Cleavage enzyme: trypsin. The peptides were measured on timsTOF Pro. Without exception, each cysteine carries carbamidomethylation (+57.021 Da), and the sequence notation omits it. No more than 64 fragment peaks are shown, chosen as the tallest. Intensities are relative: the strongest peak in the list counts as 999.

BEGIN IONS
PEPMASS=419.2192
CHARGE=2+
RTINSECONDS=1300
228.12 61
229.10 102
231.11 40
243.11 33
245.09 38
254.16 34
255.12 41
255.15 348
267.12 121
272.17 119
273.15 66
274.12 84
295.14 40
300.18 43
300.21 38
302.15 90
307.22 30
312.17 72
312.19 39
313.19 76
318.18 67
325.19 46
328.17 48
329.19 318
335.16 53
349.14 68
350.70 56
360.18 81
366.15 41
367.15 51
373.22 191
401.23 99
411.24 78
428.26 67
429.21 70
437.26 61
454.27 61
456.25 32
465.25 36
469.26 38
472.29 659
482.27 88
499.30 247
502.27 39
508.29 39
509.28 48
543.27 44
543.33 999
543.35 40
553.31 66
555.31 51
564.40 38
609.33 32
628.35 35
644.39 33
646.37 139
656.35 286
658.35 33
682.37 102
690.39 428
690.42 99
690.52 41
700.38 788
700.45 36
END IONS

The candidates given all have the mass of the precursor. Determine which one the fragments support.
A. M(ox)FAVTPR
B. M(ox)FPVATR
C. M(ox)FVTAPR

Choice A, M(ox)FAVTPR. Ion types: b and y; matched: 6 for A, 2 for B and 3 for C.

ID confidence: 0.99
Fragment matches: y5 at 543.33 | y4 at 472.29 | y6 at 690.39 | y2-NH3 at 255.15 | y3 at 373.22 | a2 at 267.12 | y2 at 272.17 | b3-CH4SO at 302.15 | internal FAV at 318.18 | y4-H2O at 454.27 | b3 at 366.15 | b2-CH4SO at 231.11 | b5-CH4SO at 502.27